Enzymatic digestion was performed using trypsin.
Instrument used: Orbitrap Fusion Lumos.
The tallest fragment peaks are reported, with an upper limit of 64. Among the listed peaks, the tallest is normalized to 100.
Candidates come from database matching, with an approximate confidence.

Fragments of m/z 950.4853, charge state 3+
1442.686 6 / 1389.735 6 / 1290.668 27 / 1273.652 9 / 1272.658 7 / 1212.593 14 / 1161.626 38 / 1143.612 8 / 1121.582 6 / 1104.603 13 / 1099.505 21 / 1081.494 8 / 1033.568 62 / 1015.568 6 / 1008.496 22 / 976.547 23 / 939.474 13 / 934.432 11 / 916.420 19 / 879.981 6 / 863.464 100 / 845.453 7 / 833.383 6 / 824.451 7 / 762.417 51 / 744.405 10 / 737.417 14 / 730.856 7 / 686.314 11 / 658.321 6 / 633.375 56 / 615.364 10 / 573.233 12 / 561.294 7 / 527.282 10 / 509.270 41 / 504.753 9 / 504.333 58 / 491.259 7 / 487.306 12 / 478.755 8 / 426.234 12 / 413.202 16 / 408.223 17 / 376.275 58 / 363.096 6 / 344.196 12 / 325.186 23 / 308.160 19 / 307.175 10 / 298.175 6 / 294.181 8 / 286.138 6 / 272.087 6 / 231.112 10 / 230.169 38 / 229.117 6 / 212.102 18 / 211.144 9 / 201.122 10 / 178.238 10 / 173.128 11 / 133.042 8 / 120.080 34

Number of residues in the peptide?
24 residues in total.

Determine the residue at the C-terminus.
Lysine, i.e. K.

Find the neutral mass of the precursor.
It is 2848.434 Da, since (m/z − 1.00728) × 3 gives that value.

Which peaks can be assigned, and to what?
y5 = 863.464, y7 = 1033.568, y2 = 504.333, y1 = 376.275, y3 = 633.375, y4 = 762.417, b5-18 = 509.270, y9 = 1161.626, tag ion = 230.169, imm F = 120.080, y10 = 1290.668, b3 = 325.186, y6 = 976.547, b10 = 1099.505, b3-17 = 308.160, b2 = 212.102, b4-18 = 408.223, internal-PLSD = 413.202, b7 = 737.417, b11 = 1212.593, b9 = 939.474, y8 = 1104.603, y2-17 = 487.306, internal-PLSDC(+57.02) = 573.233, b4 = 426.234, internal-PLSDC(+57.02)I = 686.314, internal-LS-28 = 173.128, b5 = 527.282, internal-LS = 201.122, b3-18 = 307.175, y3-18 = 615.364, y4-18 = 744.405, y10-17 = 1273.652, internal-PL = 211.144, b10-18 = 1081.494, y9-18 = 1143.612, imm C(cam) = 133.042, y10-18 = 1272.658, b8 = 824.451, y5-18 = 845.453, internal-VE = 229.117, internal-PLS = 298.175, y11 = 1389.735, internal-VEG = 286.138, internal-SDC(+57.02) = 363.096, b13-18 = 1442.686, y7-18 = 1015.568

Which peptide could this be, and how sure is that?
1. NPLTTPLSDC(+57.02)IFTVEGAGLTEEQK(+229.16), firm

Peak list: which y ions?
y1, y2, y3, y4, y5, y6, y7, y8, y9, y10 and y11.